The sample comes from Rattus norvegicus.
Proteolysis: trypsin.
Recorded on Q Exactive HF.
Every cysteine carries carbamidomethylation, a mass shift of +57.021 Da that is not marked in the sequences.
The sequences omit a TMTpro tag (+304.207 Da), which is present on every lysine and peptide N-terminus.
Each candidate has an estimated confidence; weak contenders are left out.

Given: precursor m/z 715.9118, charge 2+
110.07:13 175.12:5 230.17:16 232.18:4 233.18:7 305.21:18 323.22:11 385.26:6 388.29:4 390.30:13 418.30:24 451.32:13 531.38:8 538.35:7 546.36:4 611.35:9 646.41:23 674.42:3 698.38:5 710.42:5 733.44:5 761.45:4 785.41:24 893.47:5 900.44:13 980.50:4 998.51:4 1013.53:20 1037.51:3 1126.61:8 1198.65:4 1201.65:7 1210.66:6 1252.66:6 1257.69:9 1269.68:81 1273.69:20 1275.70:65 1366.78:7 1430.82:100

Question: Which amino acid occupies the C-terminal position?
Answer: K, that is, lysine.

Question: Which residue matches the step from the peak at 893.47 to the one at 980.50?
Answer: The residue mass of serine (S) is 87.03, which matches the gap of 87.03.

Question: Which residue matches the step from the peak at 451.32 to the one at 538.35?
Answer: Difference 87.03, in line with serine (S) (residue mass 87.03).

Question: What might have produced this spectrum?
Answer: ILDSCSK
Probability: 0.99

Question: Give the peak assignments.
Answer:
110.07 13 ?
175.12 5 ?
230.17 16 ?
232.18 4 ?
233.18 7 ?
305.21 18 tag ion
323.22 11 ?
385.26 6 ?
388.29 4 ?
390.30 13 a1
418.30 24 b1
451.32 13 y1
531.38 8 b2
538.35 7 y2
546.36 4 ?
611.35 9 ?
646.41 23 b3
674.42 3 ?
698.38 5 y3
710.42 5 ?
733.44 5 b4
761.45 4 ?
785.41 24 y4
893.47 5 b5
900.44 13 y5
980.50 4 b6
998.51 4 ?
1013.53 20 y6
1037.51 3 ?
1126.61 8 ?
1198.65 4 ?
1201.65 7 ?
1210.66 6 ?
1252.66 6 ?
1257.69 9 ?
1269.68 81 ?
1273.69 20 ?
1275.70 65 ?
1366.78 7 ?
1430.82 100 parent

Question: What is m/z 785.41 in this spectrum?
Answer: m/z 785.41 corresponds to y4, i.e. the last 4 residues (SCSK), charge 1+.

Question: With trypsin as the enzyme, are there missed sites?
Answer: None were missed.